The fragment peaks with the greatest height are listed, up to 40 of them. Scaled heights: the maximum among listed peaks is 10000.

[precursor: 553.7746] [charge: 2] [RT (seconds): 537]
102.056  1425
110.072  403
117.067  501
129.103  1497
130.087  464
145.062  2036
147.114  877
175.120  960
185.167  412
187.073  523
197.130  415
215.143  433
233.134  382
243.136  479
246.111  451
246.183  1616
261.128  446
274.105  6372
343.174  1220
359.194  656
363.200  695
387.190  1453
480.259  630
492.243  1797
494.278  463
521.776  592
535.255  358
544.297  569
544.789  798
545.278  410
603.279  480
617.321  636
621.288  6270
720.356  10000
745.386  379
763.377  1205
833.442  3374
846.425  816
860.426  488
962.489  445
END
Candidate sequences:
* SGEIVEETSR, probability 99%
Mods: none; Formula: C44H75N13O20; Calculated mass: 1105.5251 Da; Precursor mass error: +8.6 ppm; Bond coverage: 7 of 9; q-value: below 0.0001; Measured neutral mass: 1105.535 Da
Labelled peaks:
720.36	y6+
274.11	b3+
621.29	y5+
833.44	y7+
145.06	b2+
492.24	y4+
387.19	b4+
102.06	Imm-E
175.12	y1+
363.20	y3+
359.19	a4+
187.07	internal GE
117.07	a2+
603.28	y5-H2O+
243.14	internal EI
246.11	a3+
962.49	y8+
215.14	internal EI-CO

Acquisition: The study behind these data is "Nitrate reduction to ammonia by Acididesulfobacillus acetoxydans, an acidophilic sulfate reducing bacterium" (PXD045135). organism=Acididesulfobacillus acetoxydans. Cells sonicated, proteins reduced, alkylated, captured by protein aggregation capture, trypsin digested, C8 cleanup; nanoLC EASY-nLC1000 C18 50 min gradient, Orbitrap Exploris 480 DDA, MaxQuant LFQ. Cleavage enzyme: trypsin. Spectra from Orbitrap Exploris 480, fragmentation method HCD.